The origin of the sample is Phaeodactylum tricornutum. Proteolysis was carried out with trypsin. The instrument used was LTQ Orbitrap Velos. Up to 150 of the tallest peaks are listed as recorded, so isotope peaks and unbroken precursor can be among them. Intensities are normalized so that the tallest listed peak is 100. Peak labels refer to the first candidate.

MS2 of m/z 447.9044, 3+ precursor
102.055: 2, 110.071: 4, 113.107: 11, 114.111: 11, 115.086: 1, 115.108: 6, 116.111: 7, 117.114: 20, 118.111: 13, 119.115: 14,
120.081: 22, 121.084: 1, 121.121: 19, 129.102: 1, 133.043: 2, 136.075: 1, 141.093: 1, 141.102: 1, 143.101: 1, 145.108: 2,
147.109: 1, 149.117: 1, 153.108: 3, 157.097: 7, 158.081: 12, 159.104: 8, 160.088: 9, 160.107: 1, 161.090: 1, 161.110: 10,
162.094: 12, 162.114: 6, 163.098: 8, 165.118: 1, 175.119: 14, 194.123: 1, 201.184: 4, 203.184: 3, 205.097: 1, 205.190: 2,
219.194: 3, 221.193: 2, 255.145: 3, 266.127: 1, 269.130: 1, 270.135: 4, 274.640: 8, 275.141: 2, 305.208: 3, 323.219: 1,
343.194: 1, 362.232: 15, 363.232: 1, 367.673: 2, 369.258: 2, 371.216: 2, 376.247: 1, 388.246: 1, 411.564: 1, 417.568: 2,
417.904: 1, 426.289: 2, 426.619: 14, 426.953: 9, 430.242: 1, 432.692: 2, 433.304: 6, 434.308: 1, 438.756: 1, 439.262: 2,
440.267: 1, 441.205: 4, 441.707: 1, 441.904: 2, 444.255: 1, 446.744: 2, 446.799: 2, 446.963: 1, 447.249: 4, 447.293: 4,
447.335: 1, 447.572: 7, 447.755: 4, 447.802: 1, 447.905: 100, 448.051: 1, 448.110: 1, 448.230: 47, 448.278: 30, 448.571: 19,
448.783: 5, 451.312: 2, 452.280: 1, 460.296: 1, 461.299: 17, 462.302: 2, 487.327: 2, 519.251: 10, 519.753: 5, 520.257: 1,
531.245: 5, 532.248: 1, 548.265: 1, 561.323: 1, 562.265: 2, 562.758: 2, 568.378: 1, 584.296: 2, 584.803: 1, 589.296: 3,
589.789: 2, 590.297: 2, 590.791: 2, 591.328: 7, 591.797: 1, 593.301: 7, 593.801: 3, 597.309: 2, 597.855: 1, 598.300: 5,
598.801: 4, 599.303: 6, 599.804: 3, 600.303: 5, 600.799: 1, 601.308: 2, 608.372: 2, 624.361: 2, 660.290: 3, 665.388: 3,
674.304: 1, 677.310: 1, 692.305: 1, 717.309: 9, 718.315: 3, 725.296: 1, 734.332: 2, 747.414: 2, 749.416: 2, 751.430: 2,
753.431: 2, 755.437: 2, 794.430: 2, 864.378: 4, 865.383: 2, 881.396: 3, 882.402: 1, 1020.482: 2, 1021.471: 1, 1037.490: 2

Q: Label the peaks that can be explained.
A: 175.119 = y1+ | 388.246 = y3+ | 548.265 = y4+ | 274.640 = y4++ | 677.310 = y5+ | 734.332 = y6+ | 367.673 = y6++ | 881.396 = y7+ | 441.205 = y7++ | 362.232 = b1+ | 461.299 = b2+ | 608.372 = b3+ | 665.388 = b4+ | 794.430 = b5+ | 584.296 = b8++ | 371.216 = y3-NH3+ | 531.245 = y4-NH3+ | 266.127 = y4-NH3++ | 660.290 = y5-NH3+ | 717.309 = y6-NH3+ | 864.378 = y7-NH3+ | 432.692 = y7-NH3++ | 433.304 = a2+ | 441.904 = prec-H2O+++ | 447.905 = prec+++ | 102.055 = imm. E | 133.043 = imm. C(cam) | 113.107 = tag reporter | 114.111 = tag reporter | 115.108 = tag reporter | 116.111 = tag reporter | 117.114 = tag reporter | 118.111 = tag reporter | 119.115 = tag reporter | 121.121 = tag reporter | 275.141 = y4++ isotope | 363.232 = b1+ isotope | 434.308 = a2+ isotope | 441.707 = y7++ isotope | 462.302 = b2+ isotope | 532.248 = y4-NH3+ isotope | 584.803 = b8++ isotope | 718.315 = y6-NH3+ isotope | 865.383 = y7-NH3+ isotope | 882.402 = y7+ isotope

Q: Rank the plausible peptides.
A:
1. [iTRAQ8plex]-GVFGEC[Carbamidomethyl]GRR (prob. 0.99)

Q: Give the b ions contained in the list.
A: b1, b2, b3, b4, b5 and b8.

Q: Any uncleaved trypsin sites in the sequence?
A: 1, on the C-terminal side of R8.